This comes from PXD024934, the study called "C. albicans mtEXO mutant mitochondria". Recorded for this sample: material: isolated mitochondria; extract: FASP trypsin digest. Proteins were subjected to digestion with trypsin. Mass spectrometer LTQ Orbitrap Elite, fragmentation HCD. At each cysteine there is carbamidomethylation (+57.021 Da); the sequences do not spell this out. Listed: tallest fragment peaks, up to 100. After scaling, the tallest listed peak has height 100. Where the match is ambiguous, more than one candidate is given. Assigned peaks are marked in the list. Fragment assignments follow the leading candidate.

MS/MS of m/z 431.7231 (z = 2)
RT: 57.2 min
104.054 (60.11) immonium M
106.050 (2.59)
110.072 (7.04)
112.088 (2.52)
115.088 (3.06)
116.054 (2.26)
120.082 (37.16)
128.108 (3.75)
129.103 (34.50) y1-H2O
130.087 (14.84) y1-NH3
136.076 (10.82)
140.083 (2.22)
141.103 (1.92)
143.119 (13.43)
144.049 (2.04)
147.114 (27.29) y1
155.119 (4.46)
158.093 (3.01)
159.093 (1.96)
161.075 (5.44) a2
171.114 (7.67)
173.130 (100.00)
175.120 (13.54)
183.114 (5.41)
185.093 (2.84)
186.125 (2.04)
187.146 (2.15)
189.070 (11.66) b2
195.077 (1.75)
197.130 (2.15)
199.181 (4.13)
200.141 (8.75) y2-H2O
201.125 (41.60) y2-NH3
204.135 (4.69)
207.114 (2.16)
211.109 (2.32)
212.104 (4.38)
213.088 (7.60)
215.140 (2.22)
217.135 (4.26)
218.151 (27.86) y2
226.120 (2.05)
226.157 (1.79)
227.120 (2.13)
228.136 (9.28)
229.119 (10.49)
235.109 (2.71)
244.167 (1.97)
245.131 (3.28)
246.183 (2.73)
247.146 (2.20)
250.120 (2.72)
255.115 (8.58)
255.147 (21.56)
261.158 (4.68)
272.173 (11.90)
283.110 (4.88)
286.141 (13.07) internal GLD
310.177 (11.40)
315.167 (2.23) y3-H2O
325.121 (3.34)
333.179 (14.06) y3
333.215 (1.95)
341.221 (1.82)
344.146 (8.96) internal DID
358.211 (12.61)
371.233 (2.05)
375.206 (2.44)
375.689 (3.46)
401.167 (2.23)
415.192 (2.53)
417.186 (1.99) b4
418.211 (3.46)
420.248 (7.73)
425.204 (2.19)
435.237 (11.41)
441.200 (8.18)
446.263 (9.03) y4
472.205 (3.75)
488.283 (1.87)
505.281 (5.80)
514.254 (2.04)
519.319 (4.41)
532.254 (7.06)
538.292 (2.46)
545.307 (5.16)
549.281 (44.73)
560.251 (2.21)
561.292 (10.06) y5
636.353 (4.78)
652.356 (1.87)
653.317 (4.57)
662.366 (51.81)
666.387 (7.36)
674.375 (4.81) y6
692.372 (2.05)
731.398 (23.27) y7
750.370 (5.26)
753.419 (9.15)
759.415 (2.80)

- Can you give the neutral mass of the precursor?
  Subtract 1.00728 from the m/z and multiply the result by 2: 861.432 Da.

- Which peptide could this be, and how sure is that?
    MGLDIDAK (0.99)

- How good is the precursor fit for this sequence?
  The calculated m/z equals 431.7206; accordingly, the error equals +5.8 ppm.

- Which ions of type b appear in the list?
  b2 and b4.